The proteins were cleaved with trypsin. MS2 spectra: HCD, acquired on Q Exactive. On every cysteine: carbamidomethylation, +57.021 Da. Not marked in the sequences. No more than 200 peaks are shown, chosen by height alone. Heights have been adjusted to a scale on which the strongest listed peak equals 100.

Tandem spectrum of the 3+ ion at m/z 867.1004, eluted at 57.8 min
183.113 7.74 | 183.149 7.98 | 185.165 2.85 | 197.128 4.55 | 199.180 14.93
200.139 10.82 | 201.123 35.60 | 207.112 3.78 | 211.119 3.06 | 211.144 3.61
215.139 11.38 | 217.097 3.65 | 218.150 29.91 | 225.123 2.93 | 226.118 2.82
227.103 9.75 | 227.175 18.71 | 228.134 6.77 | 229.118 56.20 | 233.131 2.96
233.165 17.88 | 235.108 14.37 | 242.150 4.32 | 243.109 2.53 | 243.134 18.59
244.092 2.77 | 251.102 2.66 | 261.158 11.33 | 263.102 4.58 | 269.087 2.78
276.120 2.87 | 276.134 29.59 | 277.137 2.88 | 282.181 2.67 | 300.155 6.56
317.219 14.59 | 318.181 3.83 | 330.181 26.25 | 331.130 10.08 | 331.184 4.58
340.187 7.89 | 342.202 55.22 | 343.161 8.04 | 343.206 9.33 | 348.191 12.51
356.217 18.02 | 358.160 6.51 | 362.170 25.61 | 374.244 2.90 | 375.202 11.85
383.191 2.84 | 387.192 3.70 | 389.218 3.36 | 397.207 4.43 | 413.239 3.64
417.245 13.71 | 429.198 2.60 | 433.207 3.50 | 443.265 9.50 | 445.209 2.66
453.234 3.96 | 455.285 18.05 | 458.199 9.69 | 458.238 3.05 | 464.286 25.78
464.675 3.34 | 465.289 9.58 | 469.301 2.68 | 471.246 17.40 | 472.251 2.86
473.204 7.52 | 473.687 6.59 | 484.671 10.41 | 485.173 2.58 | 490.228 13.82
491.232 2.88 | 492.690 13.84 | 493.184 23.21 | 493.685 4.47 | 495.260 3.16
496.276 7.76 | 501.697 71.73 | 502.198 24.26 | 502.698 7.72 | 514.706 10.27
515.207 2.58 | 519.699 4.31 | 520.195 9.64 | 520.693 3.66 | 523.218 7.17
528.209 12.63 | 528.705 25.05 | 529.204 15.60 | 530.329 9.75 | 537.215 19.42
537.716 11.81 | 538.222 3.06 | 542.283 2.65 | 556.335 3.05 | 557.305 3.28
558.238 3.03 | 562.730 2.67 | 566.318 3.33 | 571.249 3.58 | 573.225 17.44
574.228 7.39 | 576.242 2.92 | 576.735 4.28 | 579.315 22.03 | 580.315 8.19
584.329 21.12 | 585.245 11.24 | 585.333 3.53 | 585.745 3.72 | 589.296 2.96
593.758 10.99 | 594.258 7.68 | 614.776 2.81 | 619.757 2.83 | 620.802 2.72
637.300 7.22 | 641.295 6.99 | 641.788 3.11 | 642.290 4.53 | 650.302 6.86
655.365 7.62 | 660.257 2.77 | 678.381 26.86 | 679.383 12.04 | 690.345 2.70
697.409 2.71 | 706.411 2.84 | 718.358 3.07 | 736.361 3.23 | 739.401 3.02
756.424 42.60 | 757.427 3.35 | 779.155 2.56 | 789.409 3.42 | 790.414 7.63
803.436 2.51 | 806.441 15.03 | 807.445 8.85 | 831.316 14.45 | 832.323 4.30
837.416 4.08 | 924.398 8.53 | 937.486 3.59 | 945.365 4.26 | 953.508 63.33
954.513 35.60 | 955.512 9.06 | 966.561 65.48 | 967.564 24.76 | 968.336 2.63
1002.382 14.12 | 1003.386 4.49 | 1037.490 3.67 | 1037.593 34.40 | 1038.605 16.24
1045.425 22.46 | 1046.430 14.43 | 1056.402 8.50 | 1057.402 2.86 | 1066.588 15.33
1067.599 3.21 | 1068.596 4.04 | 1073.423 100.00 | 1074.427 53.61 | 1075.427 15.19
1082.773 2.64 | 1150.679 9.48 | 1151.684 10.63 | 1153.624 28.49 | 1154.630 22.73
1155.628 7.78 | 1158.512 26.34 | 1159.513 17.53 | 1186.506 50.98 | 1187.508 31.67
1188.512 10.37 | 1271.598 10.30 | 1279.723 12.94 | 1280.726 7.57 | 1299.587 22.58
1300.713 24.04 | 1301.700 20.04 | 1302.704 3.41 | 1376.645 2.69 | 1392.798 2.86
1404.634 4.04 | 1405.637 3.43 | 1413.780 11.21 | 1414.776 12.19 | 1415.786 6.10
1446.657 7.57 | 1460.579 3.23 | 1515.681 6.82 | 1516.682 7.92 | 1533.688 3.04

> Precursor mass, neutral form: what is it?
M = (m/z − 1.00728) × 3 = 2598.279 Da.

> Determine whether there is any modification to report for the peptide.
No modification to report.

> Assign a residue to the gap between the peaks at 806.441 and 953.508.
With a residue mass of 147.068, phenylalanine (F) matches the gap of 147.067.

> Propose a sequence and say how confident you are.
ARDDDSGNNGAILFSIFQVDFVAK
Posterior probability: 0.99

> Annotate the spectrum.
- 199.180: IL-CO internal
- 200.139: y2-H2O
- 201.123: y2-NH3
- 207.112: FS-CO internal
- 211.119: b2-NH3
- 217.097: FS-H2O internal
- 218.150: y2
- 227.175: IL internal
- 228.134: QV internal
- 235.108: FS internal
- 242.150: GAI internal
- 243.109: NGA internal
- 263.102: DF internal
- 276.134: FQ internal
- 277.137: FQ internal iso1
- 317.219: y3
- 318.181: FVA internal
- 330.181: LFS-H2O internal
- 331.184: LFS-H2O internal iso1
- 343.161: QVD internal
- 348.191: LFS internal
- 362.170: VDF internal
- 374.244: ILF internal
- 375.202: FQV internal
- 389.218: IFQ internal
- 433.207: DFVA internal
- 458.199: b4
- 464.286: y4
- 464.675: b9-NH3++
- 465.289: y4 iso1
- 490.228: FQVD internal
- 491.232: FQVD internal iso1
- 492.690: b10-H2O++
- 493.184: b10-NH3++
- 493.685: b10-NH3++ iso1
- 495.260: FSIF internal
- 501.697: b10++
- 502.198: b10++ iso1
- 502.698: b10++ iso2
- 528.209: b11-H2O++
- 528.705: b11-NH3++
- 529.204: b11-NH3++ iso1
- 537.215: b11++
- 537.716: b11++ iso1
- 538.222: b11++ iso2
- 573.225: b5
- 574.228: b5 iso1
- 579.315: y5
- 580.315: y5 iso1
- 585.245: b12-NH3++
- 585.745: b12-NH3++ iso1
- 593.758: b12++
- 594.258: b12++ iso1
- 641.295: b13-H2O++
- 641.788: b13-NH3++
- 642.290: b13-NH3++ iso1
- 650.302: b13++
- 660.257: b6
- 678.381: y6
- 679.383: y6 iso1
- 789.409: y7-NH3
- 806.441: y7
- 807.445: y7 iso1
- 831.316: b8
- 832.323: b8 iso1
- 945.365: b9
- 953.508: y8
- 954.513: y8 iso1
- 955.512: y8 iso2
- 1002.382: b10
- 1003.386: b10 iso1
- 1045.425: a11
- 1046.430: a11 iso1
- 1056.402: b11-NH3
- 1057.402: b11-NH3 iso1
- 1066.588: y9
- 1067.599: y9 iso1
- 1068.596: y9 iso2
- 1073.423: b11
- 1074.427: b11 iso1
- 1075.427: b11 iso2
- 1153.624: y10
- 1154.630: y10 iso1
- 1155.628: y10 iso2
- 1158.512: a12
- 1159.513: a12 iso1
- 1186.506: b12
- 1187.508: b12 iso1
- 1188.512: b12 iso2
- 1271.598: a13
- 1299.587: b13
- 1413.780: y12
- 1414.776: y12 iso1
- 1415.786: y12 iso2
- 1446.657: b14
- 1515.681: b15-H2O
- 1516.682: b15-H2O iso1
- 1533.688: b15
Looks chimeric with: DLLIEIAPIPEIGVNK (2+), giving b2 229.118, y2 261.158, b3 342.202, y4 417.245, b4 455.285, y5 530.329, b5 584.329, b6 697.409, y7 756.424, y9 966.561, y10 1037.593, y11 1150.679, y12 1279.723